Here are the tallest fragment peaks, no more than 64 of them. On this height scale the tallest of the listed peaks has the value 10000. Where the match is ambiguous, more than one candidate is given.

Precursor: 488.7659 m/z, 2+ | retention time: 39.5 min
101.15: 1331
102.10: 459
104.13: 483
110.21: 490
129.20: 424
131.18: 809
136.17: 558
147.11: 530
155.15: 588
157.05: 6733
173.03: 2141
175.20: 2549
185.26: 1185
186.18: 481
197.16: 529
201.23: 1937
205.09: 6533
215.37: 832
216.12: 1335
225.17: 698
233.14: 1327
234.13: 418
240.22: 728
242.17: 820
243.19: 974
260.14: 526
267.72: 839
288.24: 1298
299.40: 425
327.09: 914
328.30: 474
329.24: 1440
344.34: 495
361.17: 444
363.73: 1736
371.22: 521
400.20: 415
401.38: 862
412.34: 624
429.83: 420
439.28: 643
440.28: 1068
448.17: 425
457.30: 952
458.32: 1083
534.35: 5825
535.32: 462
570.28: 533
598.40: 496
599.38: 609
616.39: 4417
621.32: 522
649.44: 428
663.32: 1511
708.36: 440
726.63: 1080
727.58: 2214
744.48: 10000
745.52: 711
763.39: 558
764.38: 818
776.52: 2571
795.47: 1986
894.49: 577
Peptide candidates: {"TMQQSLIR": 0.98}
PTMs: none; Molecular formula: C40H73N13O13S; Calculated mass: 975.5172 Da; Precursor mass error: +0.1 ppm; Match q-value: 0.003; Residues whose order the peaks leave open: T1-M2, Q4-S5
Ion assignments:
744.48: y6
157.05: y1-H2O
205.09: a2
616.39: y5
175.20: y1
363.73: y6-H2O^2+
216.12: b2-NH3
233.14: b2
288.24: y2
401.38: y3
745.52: y6 isotope
599.38: y5-NH3
598.40: y5-H2O
104.13: immonium M
361.17: b3

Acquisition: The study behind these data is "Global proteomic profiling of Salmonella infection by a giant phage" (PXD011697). This sample is of Salmonella phage SPN3US origin. Sample conditions: material: cells; medium: M9CA medium with glucose. The peptides result from digestion with trypsin. Tandem mass spectra were obtained on Orbitrap Fusion Lumos. Fragments were measured at unit resolution, so match them within 0.5 m/z.